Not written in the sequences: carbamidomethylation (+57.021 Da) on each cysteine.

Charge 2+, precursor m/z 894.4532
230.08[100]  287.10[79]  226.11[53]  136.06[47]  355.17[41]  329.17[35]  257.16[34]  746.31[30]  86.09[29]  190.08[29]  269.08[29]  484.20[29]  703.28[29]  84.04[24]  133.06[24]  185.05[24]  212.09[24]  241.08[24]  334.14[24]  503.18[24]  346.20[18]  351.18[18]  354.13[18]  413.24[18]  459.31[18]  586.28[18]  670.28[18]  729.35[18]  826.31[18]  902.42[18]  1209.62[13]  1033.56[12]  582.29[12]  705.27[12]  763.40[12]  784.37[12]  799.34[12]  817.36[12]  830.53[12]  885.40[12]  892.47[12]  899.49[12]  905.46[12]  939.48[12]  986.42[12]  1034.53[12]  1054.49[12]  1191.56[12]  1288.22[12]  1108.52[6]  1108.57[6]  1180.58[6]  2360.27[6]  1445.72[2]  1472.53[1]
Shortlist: {"DNGLPQEEFDALIAQK": "90%"}
Modifications: none | Calculated monoisotopic mass: 1786.8737 Da | Precursor mass error: +10.1 ppm | Share of listed intensity explained: 30% | Cleavages seen: 5 of 15 | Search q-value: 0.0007 | Residues the ladder does not order: D1-N2, L4-Q6, E8-I13, A14-K16
Marked peaks:
346.20 → y3
1034.53 → y9
582.29 → y10++
230.08 → b2
287.10 → b3
269.08 → b3-H2O
334.14 → internal FDA
413.24 → internal DALI
484.20 → internal PQEE
84.04 → immonium E-H2O

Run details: Peptides were produced with trypsin as the protease.